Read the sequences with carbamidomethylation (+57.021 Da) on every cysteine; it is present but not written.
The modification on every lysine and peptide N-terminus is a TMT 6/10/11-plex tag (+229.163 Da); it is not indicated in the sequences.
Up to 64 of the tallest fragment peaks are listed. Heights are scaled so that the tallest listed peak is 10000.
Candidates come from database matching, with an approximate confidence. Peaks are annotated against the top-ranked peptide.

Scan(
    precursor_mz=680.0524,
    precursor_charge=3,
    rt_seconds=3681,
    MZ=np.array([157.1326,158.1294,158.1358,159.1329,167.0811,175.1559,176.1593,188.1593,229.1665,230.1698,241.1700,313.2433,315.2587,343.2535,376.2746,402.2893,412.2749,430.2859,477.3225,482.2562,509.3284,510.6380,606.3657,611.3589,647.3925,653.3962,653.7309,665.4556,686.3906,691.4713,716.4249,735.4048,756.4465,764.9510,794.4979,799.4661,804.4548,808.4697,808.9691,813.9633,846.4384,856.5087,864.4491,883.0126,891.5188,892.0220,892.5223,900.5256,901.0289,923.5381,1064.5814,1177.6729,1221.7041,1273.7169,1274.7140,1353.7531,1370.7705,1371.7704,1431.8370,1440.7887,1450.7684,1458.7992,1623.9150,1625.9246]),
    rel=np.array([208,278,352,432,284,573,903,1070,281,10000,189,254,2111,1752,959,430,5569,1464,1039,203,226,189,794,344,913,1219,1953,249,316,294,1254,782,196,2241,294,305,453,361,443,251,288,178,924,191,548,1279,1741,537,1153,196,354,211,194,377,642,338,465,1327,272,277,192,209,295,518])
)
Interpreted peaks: y1+ (376.2746); y2+ (477.3225); y3+ (606.3657); y4+ (735.4048); y5+ (864.4491); y6+ (1221.7041); y6++ (611.3589); y8+ (1431.8370); y8++ (716.4249); y9++ (764.9510); b1+ (343.2535); y5-H2O+ (846.4384); y10-H3PO4++ (799.4661); b2-H3PO4+ (412.2749); b3-H3PO4+ (509.3284); a1+ (315.2587); a2+ (482.2562); p-H3PO4+++ (647.3925); int. PPIK (665.4556); int. PPIKE (794.4979); int. PPIKEE (923.5381); intact tag (230.1698)
Top candidate: IS[Phospho]PPIKEEETK
Estimated confidence: high, 99%
Also possible: nothing close
Modified residues: phosphorylation on S2
Precursor mass error: -0.7 ppm
Intensity explained: 57%
Bond coverage: 9 of 10
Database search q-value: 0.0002
Protein match: Zinc finger CCCH domain-containing protein 14 (ZC3H14, Q6PJT7)

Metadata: Sample source (organism): Homo sapiens. Sample details: material: biliary tract cancer cells; strain: KKU-213; time: 30 min; extract: Fe(III)-IMAC phosphopeptide enrichment. The proteins were cleaved with trypsin. Spectra were acquired on Q Exactive.